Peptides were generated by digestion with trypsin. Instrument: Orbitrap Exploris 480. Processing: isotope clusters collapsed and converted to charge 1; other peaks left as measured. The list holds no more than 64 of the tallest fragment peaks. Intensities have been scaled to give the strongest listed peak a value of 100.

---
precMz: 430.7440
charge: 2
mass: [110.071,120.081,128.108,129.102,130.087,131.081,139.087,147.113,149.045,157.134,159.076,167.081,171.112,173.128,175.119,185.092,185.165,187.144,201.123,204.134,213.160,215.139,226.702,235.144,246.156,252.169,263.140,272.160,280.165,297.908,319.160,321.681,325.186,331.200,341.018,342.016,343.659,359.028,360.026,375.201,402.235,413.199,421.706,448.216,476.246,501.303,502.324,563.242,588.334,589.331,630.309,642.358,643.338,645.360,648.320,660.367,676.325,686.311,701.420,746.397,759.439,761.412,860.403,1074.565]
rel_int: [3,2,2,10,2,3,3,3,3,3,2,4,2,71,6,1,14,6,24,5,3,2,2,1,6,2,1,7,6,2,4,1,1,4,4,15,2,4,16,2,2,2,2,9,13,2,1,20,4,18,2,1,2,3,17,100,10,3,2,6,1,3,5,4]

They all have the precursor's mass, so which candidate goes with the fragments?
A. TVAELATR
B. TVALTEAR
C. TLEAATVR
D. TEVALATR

The answer is B. Matching b and y ions: 6 for A, 9 for B, 3 for C and 2 for D.

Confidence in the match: near certain, 99%
Annotated peaks: y1 (175.119) | y2 (246.156) | y3 (375.201) | y4 (476.246) | y5 (589.331) | y6 (660.367) | y7 (759.439) | b2 (201.123) | b3 (272.160) | y6-H2O (642.358) | y6-NH3 (643.338) | y6-H2O++ (321.681) | a2 (173.128) | int(VA) (171.112) | int(LT-CO) (187.144) | int(LT) (215.139)